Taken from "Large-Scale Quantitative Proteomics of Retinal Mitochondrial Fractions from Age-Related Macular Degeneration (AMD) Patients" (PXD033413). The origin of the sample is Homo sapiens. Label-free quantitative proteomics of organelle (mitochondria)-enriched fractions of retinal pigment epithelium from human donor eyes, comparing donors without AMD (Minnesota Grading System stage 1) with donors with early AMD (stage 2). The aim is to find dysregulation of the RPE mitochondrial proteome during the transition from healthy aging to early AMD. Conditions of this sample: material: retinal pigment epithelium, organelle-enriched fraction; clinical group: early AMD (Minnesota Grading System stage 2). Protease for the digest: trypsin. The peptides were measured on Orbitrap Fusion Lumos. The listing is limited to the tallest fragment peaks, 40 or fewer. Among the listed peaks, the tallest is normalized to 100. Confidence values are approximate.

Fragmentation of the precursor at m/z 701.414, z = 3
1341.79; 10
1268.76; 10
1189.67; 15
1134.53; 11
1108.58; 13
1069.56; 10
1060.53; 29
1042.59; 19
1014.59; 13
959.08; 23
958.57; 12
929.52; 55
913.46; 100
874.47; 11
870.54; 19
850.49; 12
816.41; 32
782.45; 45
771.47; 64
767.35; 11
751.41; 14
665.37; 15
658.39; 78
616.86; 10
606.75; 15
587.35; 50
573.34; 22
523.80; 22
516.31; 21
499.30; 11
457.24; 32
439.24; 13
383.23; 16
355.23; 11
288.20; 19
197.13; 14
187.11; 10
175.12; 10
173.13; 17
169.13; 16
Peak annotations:
* 658.39 = y6
* 771.47 = y7
* 587.35 = y5
* 959.08 = y18^2+i
* 516.31 = y4
* 288.20 = y2
* 870.54 = y8
* 383.23 = b4
* 958.57 = y18^2
* 355.23 = a4
* 175.12 = y1
* 616.86 = b12^2
* 1268.76 = y12
* 187.11 = b2
Proposed peptides:
  VSPVVSHKVDLAVLAAVEIR: secure, 99%
Modified residues: none
Elemental formula: C95H164N26O27
Theoretical neutral mass: 2101.2259 Da
Cleavages seen: 10 of 19
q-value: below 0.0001
Protein: Integrin alpha-V (ITGAV, P06756)
Taxon: Homo sapiens
Probably co-isolated: RTVAAPSVFIFPPSDEQLK (3+, m/z 701.38): b5 499.30, b8 782.45, y7 816.41, y8 913.46, b9 929.52, y9 1060.53, b11 1189.67